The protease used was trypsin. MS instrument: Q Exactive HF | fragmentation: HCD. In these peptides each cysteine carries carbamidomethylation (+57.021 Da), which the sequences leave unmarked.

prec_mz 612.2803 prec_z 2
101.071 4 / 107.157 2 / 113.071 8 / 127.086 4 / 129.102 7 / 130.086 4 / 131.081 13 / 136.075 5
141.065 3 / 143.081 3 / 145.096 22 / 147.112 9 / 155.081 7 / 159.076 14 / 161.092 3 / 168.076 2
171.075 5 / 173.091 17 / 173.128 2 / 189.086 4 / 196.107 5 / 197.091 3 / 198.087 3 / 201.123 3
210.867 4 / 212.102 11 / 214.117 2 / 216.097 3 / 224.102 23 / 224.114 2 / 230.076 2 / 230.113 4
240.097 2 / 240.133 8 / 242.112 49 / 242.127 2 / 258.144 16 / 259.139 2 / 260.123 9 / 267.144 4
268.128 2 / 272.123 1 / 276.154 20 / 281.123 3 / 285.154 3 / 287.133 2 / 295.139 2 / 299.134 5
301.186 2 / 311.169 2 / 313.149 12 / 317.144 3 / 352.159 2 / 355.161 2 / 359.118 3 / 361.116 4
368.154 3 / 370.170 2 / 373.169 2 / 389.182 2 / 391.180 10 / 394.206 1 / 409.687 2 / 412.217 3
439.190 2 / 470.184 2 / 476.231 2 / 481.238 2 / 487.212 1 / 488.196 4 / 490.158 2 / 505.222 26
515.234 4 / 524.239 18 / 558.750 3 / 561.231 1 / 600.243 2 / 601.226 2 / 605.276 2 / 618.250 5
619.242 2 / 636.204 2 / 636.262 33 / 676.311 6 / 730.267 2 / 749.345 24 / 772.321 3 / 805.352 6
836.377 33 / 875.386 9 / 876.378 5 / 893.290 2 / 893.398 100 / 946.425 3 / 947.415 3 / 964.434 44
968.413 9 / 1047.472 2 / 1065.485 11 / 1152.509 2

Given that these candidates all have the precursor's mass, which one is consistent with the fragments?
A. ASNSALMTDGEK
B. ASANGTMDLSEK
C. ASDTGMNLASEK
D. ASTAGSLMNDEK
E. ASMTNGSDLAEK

ASTAGSLMNDEK, option D.

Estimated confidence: 99%
Ions assigned:
129.102,y1-H2O+
130.086,y1-NH3+
131.081,a2+
141.065,b2-H2O+
145.096,internal TA-CO
147.112,y1+
155.081,internal TA-H2O
159.076,b2+
161.092,internal ST-CO
171.075,internal ST-H2O
173.091,internal TA
173.128,internal SL-CO
189.086,internal ST
198.087,internal AGS-H2O
201.123,internal SL
212.102,internal TAG-H2O
216.097,internal AGS
230.076,internal ND
230.113,internal TAG
242.112,b3-H2O+
258.144,y2-H2O+
260.123,b3+
276.154,y2+
313.149,b4-H2O+
317.144,internal STAG
359.118,internal NDE
361.116,internal MND
370.170,b5-H2O+
373.169,y3-H2O+
389.182,internal GSLM
391.180,y3+
409.687,y7-H2O++
487.212,y4-H2O+
488.196,y4-NH3+
490.158,internal MNDE
505.222,y4+
524.239,y10-H2O++
618.250,y5-H2O+
636.262,y5+
749.345,y6+
836.377,y7+
875.386,y8-H2O+
876.378,y8-NH3+
893.398,y8+
946.425,y9-H2O+
947.415,y9-NH3+
964.434,y9+
1047.472,y10-H2O+
1065.485,y10+
1152.509,y11+